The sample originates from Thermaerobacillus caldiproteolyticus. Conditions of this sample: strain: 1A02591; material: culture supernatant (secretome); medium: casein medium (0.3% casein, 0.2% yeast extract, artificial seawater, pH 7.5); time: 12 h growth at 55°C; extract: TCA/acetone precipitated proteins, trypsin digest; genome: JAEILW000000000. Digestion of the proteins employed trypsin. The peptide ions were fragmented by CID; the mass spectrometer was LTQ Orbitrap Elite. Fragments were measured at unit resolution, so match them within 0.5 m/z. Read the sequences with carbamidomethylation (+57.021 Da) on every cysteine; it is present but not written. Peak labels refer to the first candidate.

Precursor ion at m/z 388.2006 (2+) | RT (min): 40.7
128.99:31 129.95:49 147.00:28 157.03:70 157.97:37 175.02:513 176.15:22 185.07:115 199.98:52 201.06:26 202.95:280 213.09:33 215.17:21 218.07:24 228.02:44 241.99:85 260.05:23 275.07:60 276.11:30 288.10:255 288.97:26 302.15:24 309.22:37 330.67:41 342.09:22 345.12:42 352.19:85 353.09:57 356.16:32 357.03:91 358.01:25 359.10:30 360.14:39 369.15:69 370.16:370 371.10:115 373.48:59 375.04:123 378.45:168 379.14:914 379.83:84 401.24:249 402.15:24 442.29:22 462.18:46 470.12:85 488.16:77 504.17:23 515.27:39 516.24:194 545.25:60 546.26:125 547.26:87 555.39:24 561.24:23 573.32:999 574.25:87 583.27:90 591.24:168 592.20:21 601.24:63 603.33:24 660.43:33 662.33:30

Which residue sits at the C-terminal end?
That is arginine (R).

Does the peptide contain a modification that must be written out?
No, none to report.

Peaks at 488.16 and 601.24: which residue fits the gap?
Taking the difference yields 113.08, in agreement with leucine or isoleucine (L/I), residue mass 113.08.

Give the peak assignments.
288.10: y2 +LR
401.24: y3 +L
516.24: y4 +D
573.32: y5 +G
202.95: b2 +DS
260.05: b3 +G
375.04: b4 +D
488.16: b5 +L
601.24: b6 +L
157.03: y1-H2O
185.07: b2-H2O
241.99: b3-H2O
357.03: b4-H2O
470.12: b5-H2O
583.27: b6-H2O
175.02: y1 or a2
379.14: p-H2O 2+
358.01: b4-H2O iso1
402.15: y3 iso1
574.25: y5 iso1

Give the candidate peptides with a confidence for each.
1) DSGDLLR: 0.99

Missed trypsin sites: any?
No.

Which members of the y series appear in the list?
y2, y3, y4 and y5.